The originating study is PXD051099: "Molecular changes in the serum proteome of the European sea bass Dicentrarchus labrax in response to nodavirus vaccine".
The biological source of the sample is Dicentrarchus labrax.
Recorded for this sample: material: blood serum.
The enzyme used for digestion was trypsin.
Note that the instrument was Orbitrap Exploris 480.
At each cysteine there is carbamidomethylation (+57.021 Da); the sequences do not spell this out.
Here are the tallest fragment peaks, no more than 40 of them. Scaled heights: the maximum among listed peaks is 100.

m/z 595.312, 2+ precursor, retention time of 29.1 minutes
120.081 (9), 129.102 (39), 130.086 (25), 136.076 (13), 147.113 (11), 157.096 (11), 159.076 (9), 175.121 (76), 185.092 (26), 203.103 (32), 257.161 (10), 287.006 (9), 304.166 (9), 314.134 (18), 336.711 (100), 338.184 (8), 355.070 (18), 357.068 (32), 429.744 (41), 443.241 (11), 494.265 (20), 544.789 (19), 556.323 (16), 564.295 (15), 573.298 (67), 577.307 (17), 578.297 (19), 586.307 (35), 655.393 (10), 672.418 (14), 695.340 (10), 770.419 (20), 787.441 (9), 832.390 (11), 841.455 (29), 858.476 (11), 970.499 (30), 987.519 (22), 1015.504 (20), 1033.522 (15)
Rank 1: TTEADVLRER, 99%
PTMs: none | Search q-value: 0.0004
Labelled peaks: 175.12: y_1 | 185.09: b_2-H2O | 203.10: b_2 | 314.13: b_3-H2O | 336.71: y_5^2 | 429.74: y_7^2 | 443.24: y_3-NH3 | 494.27: y_8^2 | 544.79: y_9^2 | 556.32: y_4-NH3 | 586.31: parent-H2O^2 | 655.39: y_5-NH3 | 672.42: y_5 | 770.42: y_6-NH3 | 787.44: y_6 | 841.46: y_7-NH3 | 858.48: y_7 | 970.50: y_8-NH3 | 987.52: y_8 | 1015.50: b_9